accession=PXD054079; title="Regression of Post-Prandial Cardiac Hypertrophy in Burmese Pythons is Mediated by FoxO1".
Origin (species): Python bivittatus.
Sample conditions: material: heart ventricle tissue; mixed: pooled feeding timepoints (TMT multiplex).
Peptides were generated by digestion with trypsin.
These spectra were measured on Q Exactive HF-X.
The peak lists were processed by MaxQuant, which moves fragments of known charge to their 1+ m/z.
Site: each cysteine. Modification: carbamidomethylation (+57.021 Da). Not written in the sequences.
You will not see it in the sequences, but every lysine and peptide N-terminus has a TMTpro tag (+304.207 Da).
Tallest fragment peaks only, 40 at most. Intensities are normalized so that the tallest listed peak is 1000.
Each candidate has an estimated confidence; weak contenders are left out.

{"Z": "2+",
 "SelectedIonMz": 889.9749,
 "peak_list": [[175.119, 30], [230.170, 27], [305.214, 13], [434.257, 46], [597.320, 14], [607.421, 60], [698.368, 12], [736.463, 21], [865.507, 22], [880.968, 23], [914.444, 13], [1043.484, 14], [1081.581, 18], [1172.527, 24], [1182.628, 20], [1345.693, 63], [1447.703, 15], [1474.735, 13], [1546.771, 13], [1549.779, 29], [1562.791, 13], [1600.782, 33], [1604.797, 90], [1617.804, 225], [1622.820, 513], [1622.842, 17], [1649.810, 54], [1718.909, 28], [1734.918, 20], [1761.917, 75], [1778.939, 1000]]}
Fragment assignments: 175.119 [y1 +R]; 607.421 [y2 +K]; 736.463 [y3 +E]; 865.507 [y4 +E]; 1081.581 [y6 +SE]; 1182.628 [y7 +T]; 1345.693 [y8 +Y]; 434.257 [b1 +E]; 597.320 [b2 +Y]; 698.368 [b3 +T]; 914.444 [b5 +SE]; 1043.484 [b6 +E]; 1172.527 [b7 +E]; 880.968 [precursor-H2O²⁺]; 1778.939 [precursor]; 305.214 [tag ion]
Best candidate: EYTSEEEKR
Confidence: 90%
Other possibilities: none
Modified residues: only the fixed ones | Molecular formula: C64[13C]14H125N15[15N]4O27 | Calculated monoisotopic mass: 1777.9343 Da | Bonds covered: 7 of 8 | Protein: Titin (TTN, A0A9F5I8Y1) | Protein positions: 31188-31196 | Taxon: Python bivittatus | Measured neutral mass: 1777.935 Da